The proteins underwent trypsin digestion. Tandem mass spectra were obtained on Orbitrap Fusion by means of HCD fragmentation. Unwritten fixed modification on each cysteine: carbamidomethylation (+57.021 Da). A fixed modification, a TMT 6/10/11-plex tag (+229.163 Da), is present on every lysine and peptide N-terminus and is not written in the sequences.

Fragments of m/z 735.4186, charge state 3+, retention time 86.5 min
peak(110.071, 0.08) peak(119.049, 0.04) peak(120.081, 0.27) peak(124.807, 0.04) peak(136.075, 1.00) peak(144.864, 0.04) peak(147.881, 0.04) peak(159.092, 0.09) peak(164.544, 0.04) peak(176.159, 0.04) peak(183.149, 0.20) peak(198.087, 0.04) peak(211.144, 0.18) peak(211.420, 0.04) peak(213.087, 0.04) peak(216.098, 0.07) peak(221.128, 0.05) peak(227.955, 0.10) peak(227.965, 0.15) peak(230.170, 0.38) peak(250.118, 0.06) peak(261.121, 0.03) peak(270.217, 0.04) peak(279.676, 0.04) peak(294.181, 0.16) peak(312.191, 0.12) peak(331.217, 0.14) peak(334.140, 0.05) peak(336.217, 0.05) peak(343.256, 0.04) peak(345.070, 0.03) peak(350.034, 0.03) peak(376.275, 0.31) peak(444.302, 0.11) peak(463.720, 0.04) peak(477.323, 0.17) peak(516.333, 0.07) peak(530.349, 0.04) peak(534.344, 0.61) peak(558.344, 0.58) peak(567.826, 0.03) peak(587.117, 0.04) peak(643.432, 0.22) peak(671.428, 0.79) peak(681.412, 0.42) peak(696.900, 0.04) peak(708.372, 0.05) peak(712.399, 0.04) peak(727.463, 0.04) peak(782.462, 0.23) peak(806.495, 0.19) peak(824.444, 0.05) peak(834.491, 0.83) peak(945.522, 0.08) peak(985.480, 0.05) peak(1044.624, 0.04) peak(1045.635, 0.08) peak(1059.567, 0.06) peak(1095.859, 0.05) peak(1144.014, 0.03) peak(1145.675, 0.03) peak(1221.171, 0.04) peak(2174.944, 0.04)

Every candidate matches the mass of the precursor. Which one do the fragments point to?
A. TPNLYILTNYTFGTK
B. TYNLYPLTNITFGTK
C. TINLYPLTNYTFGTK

Result: C, TINLYPLTNYTFGTK. For the b and y ions, the match counts are 10 for A, 6 for B and 14 for C.

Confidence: 99%
Interpreted peaks: 136.075 = imm. Y; 834.491 = b5; 671.428 = b4; 534.344 = y3; 558.344 = b3; 681.412 = y4; 230.170 = tag ion; 376.275 = y1; 120.081 = imm. F; 782.462 = y5; 643.432 = a4; 183.149 = internal PL-CO; 806.495 = a5; 211.144 = internal PL; 477.323 = y2; 294.181 = internal PLT-H2O; 331.217 = b1; 312.191 = internal PLT; 444.302 = b2; 945.522 = y6; 216.098 = internal TN; 516.333 = y3-H2O; 1059.567 = y7; 530.349 = a3; 1044.624 = b7; 198.087 = internal TN-H2O; 261.121 = internal YP; 1145.675 = b8